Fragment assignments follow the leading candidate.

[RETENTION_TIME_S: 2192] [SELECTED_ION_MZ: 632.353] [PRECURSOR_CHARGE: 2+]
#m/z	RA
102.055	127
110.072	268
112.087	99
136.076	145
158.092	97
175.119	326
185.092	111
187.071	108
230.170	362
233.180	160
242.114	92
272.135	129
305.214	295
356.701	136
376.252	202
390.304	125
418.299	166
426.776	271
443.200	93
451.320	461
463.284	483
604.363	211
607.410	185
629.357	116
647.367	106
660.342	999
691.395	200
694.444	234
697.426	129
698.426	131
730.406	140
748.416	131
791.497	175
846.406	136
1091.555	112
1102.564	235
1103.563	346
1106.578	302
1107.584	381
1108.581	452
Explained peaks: {"175.119": "y1 +R", "660.342": "y6", "846.406": "y8 +AD", "418.299": "b1 +[TMTpro]-I", "604.363": "b3 +AD", "691.395": "b4 +S", "158.092": "y1-NH3", "272.135": "y2-NH3", "443.200": "y4-NH3", "390.304": "a1", "112.087": "imm(R-NH3)", "305.214": "tag ion"}
Proposed peptide: [TMTpro]-IADSIGNNR - 99%
Monoisotopic mass: 1262.6904 Da | Protein: Protein NEDD1 (NEDD1, Q8NHV4) | Measured neutral mass: 1262.691 Da | Order taken from the database: A2-D3, I5-N8

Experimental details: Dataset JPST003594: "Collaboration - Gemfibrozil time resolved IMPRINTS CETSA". Origin (species): Homo sapiens. Time-resolved IMPRINTS-CETSA (thermal shift proteomics) study of PC3 prostate cancer cells treated with 1 mM gemfibrozil, to find proteins whose thermal stability changes over time after treatment. DMSO control and four treatment times (30 min, 2 h, 6 h, 12 h) in three biological replicates were TMT16-multiplexed per heating temperature and fractionated before LC-MS. Sample conditions: strain: PC3; fraction: 8. Proteins were digested with trypsin. Setup: Q Exactive, HCD.